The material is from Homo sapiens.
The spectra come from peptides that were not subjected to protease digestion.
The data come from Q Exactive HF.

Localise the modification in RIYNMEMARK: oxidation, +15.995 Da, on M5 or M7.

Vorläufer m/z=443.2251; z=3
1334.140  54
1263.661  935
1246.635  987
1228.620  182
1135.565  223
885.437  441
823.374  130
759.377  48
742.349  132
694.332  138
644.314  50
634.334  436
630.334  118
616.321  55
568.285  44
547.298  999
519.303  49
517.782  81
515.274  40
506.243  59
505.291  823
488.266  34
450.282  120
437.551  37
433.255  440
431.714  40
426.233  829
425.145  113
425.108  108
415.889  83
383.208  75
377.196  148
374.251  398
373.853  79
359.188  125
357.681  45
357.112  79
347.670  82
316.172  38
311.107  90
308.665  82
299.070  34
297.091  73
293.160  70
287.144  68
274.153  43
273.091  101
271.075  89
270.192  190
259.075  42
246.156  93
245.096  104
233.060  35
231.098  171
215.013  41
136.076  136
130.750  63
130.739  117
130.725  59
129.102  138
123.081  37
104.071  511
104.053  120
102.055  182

Modified at M5: RIYNM(+15.99)EMARK. The signal assigned to y4 at 505.291, y5 at 634.334 and b5 at 694.332 is compatible with M5 and not with M7.

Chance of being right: 99%
Matched peaks:
  102.055 immonium E
  104.053 immonium M
  129.102 y1-H2O
  136.076 immonium Y
  270.192 b2
  274.153 b4++
  308.665 y5-H2O++
  347.670 b5++
  359.188 internal MAR
  374.251 y3
  425.145 internal YNM(+15.99)
  433.255 b3
  437.551 parent-NH3+++
  488.266 y4-NH3
  505.291 y4
  519.303 a4
  547.298 b4
  616.321 y5-H2O
  630.334 b5-CH4SO
  634.334 y5
  694.332 b5
  759.377 b6-CH4SO
  823.374 b6